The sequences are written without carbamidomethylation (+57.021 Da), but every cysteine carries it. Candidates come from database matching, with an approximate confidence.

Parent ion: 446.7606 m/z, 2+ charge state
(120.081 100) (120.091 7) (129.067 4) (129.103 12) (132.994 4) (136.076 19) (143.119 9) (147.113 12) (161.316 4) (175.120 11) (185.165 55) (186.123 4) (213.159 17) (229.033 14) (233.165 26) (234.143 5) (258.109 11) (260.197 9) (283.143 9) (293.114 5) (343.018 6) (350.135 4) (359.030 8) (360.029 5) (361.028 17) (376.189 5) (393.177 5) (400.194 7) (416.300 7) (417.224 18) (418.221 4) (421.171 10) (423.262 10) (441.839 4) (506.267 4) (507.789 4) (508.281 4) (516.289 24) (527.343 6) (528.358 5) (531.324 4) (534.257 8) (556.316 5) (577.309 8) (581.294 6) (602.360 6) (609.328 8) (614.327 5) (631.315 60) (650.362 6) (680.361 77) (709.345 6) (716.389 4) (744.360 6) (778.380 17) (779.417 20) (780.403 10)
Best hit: LVAGEYLK (prob. 99%)
Modifications: none
Formula: C42H69N9O12
Monoisotopic mass: 891.5066 Da
Backbone bonds with an ion: 5 of 7
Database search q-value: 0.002
Protein: PH and SEC7 domain-containing protein 1 (PSD, A5PKW4)
Residues: 589-596
Residues whose order the peaks leave open: L1-V2, G4-E5
Peak annotations: y6+ 680.361 | a2+ 185.165 | Y immonium 136.076 | b2+ 213.159 | y1+ 147.113 | y1-H2O+ 129.103 | internal AGE 258.109 | y3+ 423.262 | internal AGEY 421.171 | y2+ 260.197 | y5+ 609.328 | internal GEY 350.135

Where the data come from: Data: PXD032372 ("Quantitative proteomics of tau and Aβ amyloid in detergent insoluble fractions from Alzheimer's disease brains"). The sample was obtained from Homo sapiens. Sample details: material: frontal cortex; clinical group: Alzheimer's disease. The digestion used trypsin. For these measurements the instrument was Orbitrap Eclipse and fragmentation was done by HCD.